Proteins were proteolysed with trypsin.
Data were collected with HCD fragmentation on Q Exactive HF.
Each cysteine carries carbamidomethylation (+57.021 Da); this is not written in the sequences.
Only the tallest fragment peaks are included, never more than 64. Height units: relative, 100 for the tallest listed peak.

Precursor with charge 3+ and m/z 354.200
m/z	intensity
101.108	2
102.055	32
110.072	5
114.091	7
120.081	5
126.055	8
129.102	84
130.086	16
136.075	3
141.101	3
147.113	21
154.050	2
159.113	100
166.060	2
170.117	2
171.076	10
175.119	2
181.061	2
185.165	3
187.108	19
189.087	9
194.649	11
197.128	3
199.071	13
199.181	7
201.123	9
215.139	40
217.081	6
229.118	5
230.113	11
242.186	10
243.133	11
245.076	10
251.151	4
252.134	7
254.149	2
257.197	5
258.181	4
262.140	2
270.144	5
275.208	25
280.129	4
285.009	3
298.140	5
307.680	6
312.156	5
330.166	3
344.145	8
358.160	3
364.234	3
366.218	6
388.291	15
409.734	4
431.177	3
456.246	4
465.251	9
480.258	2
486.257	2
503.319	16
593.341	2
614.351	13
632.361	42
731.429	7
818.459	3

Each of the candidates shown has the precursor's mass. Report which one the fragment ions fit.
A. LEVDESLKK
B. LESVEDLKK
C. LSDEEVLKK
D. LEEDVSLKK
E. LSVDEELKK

B, i.e. LESVEDLKK.

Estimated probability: 99%
Explained peaks: 129.10 y1-18 | 632.36 y5 | 215.14 a2 | 102.06 E immonium | 275.21 y2 | 147.11 y1 | 130.09 y1-17 | 503.32 y4 | 388.29 y3 | 614.35 y5-18 | 243.13 b2 | 194.65 y3^2 | 465.25 y8-18^2 | 344.15 int(VED) | 731.43 y6 | 366.22 y6^2 | 307.68 y5-18^2 | 257.20 y2-18 | 312.16 b3-18 | 409.73 y7^2 | 258.18 y2-17 | 358.16 int(EDL) | 330.17 b3 | 818.46 y7 | 431.18 int(SVED) | 486.26 int(EDLK) | 101.11 K immonium